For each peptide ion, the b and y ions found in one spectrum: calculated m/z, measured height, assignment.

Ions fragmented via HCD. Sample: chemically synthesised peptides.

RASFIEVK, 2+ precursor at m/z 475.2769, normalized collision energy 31
147.113	330	y1
246.181	290	y2
352.690	20	b6^2
375.224	20	y3
462.246	180	b4
575.330	260	b5
704.373	999	b6
803.441	170	b7

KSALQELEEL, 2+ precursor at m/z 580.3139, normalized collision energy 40
132.102	999	y1
216.134	44	b2
261.145	59	y2
264.661	29	b5^2
287.171	59	b3
329.182	44	b6^2
400.255	220	b4
528.314	220	b5
657.357	543	b6
770.441	264	b7
899.483	191	b8
1028.526	59	b9

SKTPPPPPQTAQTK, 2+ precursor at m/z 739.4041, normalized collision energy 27
216.134	80	b2
317.182	70	b3
414.235	20	b4
484.264	120	y9^2
532.790	140	y10^2
581.317	999	y11^2
631.841	110	y12^2
870.468	20	y8
967.521	90	y9
1064.573	110	y10
1161.626	140	y11
1262.674	30	y12

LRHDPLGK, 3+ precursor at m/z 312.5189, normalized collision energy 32
147.113	220	y1
204.134	999	y2
207.639	120	y4^2
261.643	370	b4^2
270.192	529	b2
310.169	80	b5^2
317.218	370	y3
407.251	340	b3
414.271	200	y4
522.278	669	b4
619.331	90	b5

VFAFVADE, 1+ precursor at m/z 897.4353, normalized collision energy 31
148.060	40	y1
247.144	470	b2
263.087	100	y2
318.181	999	b3
334.124	60	y3
433.193	60	y4
465.250	330	b4
564.318	50	b5
580.261	20	y5
651.298	20	y6

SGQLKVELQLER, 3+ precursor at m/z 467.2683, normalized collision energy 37
145.061	420	b2
175.119	849	y1
273.119	470	b3
304.162	380	y2
386.203	210	b4
417.246	999	y3
507.801	90	y8^2
514.298	60	b5
545.304	749	y4
613.367	220	b6
658.388	480	y5
742.409	280	b7
787.431	639	y6
855.493	60	b8
886.499	809	y7
1014.594	210	y8
1127.678	30	y9

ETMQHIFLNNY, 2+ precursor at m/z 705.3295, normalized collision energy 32
182.081	669	y1
231.098	110	b2
296.124	410	y2
410.167	80	y3
444.208	40	b7^2
490.197	90	b4
627.255	829	b5
740.340	999	b6
887.408	679	b7
1000.492	400	b8
1114.535	220	b9
1228.578	60	b10

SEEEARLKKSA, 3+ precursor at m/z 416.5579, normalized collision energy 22
217.082	220	b2
346.124	10	b3
387.253	60	y7^2
451.775	100	y8^2
516.296	999	y9^2
536.293	10	b9^2
579.809	10	b10^2
580.817	180	y10^2

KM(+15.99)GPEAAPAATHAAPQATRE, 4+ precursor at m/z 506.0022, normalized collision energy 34
148.060	40	y1
276.138	30	b2
280.131	60	b5^2
304.162	10	y2
315.649	100	b6^2
333.159	30	b3
351.182	549	y6^2
386.701	40	y7^2
399.694	10	b8^2
405.209	60	y3
430.212	20	b4
435.213	30	b9^2
440.893	370	y13^3
476.246	230	y4
490.749	180	y9^2
531.266	60	y16^3
541.273	100	y10^2
559.254	230	b5
576.791	150	y11^2
589.785	10	b12^2
604.305	110	y5
612.310	260	y12^2
625.303	40	b13^2
630.292	629	b6
660.836	999	y13^2
696.355	60	y14^2
701.358	729	y6
772.395	230	y7
843.432	240	y8
980.491	90	y9
1081.538	20	y10
1152.576	10	y11

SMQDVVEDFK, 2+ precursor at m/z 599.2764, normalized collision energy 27
147.113	210	y1
219.080	390	b2
294.181	300	y2
347.138	90	b3
409.208	180	y3
462.165	90	b4
538.251	270	y4
561.234	140	b5
637.319	370	y5
660.302	60	b6
736.388	230	y6
851.415	450	y7
979.473	999	y8

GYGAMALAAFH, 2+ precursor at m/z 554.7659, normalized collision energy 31
156.077	999	y1
221.092	230	b2
278.114	440	b3
303.145	240	y2
349.151	130	b4
374.182	160	y3
445.219	210	y4
558.303	210	y5
629.341	300	y6
760.381	270	y7
888.440	290	y9